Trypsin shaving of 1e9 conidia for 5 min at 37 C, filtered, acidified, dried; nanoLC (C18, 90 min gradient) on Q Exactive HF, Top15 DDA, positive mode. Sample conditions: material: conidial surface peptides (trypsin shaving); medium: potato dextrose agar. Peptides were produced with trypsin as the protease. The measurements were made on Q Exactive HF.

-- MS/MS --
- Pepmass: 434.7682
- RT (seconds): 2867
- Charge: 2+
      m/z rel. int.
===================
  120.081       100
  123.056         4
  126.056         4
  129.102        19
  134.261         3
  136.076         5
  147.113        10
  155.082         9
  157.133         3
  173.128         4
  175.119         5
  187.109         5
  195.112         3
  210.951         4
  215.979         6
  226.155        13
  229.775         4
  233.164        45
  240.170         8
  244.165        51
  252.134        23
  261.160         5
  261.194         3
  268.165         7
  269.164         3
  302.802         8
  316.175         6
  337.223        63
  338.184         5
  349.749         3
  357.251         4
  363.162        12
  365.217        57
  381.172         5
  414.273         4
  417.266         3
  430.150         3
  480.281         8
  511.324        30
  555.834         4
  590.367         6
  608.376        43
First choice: IFPPGIPK (0.99)
Elemental formula: C44H69N9O9; Theoretical neutral mass: 867.5218 Da; Intensity explained: 69%; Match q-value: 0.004; Neutral mass: 867.522 Da; Order taken from the database: I1-F2
Annotation: y1 (147.113), y2 (244.165), y3 (357.251), y4 (414.273), y5 (511.324), y6 (608.376), b2 (261.160), y1-H2O (129.102), y2-H2O (226.155), a2 (233.164), int PG (155.082), int PP (195.112), int PPG (252.134), int PGI (268.165), int PPGI (365.217), F immonium (120.081)